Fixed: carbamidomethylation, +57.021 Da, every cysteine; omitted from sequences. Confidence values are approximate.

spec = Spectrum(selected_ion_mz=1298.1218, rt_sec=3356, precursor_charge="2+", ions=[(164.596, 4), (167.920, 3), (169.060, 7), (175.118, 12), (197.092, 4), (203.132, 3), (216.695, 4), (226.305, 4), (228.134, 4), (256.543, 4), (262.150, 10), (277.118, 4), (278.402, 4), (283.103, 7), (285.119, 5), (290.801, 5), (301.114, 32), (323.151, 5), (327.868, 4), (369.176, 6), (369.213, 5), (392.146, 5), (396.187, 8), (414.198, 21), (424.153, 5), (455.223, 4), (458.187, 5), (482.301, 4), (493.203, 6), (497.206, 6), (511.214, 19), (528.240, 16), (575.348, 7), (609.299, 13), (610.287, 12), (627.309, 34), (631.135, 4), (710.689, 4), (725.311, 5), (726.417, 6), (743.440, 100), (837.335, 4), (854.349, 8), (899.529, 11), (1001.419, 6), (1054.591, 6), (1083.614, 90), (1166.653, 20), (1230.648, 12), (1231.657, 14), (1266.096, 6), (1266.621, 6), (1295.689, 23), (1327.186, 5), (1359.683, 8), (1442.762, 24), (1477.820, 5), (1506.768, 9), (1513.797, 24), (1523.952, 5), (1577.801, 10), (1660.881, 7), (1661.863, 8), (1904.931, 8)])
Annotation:
y1: 175.12
y2: 262.15
y5: 575.35
y7: 743.44
y9: 899.53
y11: 1083.61
y12: 1230.65
y13: 1359.68
y14: 1506.77
y15: 1577.80
b3: 301.11
b4: 414.20
b5: 528.24
b6: 627.31
y7-NH3: 726.42
y12-CH4SO: 1166.65
y13-CH4SO: 1295.69
y14-CH4SO: 1442.76
y15-CH4SO: 1513.80
y18-CH4SO: 1904.93
b2-H2O: 169.06
b3-H2O: 283.10
b4-H2O: 396.19
b5-NH3: 511.21
b6-H2O: 609.30
b6-NH3: 610.29
b7-NH3: 725.31
b8-NH3: 854.35
b9-NH3: 1001.42
int NL: 228.13
int EF: 277.12
int PASL: 369.21
int DEF: 392.15
int FEM(+15.99): 424.15
int NVDE: 458.19
y12 M+1: 1231.66
Likeliest peptide: (+42.01)-SGNLNVDEFAFEM(+15.99)PSGVPASLLSR
How sure: 75%
Measured neutral mass: 2594.229 Da

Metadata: The sample was prepared from Flavobacterium johnsoniae UW101. The sample: strain: UW101; extract: SDS-PAGE gel bands, trypsin digest. Protein digestion was performed with trypsin. Tandem mass spectra were obtained on Orbitrap Fusion Lumos.